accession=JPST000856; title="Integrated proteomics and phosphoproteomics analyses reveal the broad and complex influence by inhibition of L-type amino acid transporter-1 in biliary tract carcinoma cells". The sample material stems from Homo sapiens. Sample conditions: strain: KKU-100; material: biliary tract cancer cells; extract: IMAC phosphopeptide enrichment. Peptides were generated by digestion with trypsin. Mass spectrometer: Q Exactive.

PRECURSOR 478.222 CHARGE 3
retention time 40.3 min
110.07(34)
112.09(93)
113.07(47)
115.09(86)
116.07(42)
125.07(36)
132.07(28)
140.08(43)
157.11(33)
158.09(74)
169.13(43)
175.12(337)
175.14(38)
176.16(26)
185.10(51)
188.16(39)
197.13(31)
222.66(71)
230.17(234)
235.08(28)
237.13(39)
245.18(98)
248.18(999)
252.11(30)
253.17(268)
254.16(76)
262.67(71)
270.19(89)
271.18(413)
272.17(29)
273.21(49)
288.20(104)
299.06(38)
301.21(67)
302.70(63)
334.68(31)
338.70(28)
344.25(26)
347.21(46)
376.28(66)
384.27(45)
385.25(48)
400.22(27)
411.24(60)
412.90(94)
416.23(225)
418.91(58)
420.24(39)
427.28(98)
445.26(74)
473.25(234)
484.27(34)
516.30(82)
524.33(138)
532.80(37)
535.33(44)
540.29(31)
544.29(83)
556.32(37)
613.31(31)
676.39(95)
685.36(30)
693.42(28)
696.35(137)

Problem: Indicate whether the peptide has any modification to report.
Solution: Affirmative: a TMT 6/10/11-plex tag on the N-terminus, phosphorylation on S5 and phosphorylation on T6.

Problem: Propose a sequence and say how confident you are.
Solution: [+229.1629]-ADGAS[+79.9663]T[+79.9663]PRLR (99%)

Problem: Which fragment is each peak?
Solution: 175.12 is y1 | 288.20 is y2 | 222.66 is y3++ | 271.18 is y4++ | 301.21 is b1 | 416.23 is b2 | 473.25 is b3 | 544.29 is b4 | 157.11 is y1-H2O | 158.09 is y1-NH3 | 270.19 is y2-H2O | 427.28 is y3-NH3 | 524.33 is y4-NH3 | 262.67 is y4-NH3++ | 613.31 is b5-H3PO4 | 273.21 is a1 | 445.26 is a3 | 516.30 is a4 | 112.09 is immonium R-NH3 | 230.17 is whole tag

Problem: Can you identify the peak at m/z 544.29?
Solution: mz=544.29; ion=b4; description=the first 4 residues (ADGA), charge 1+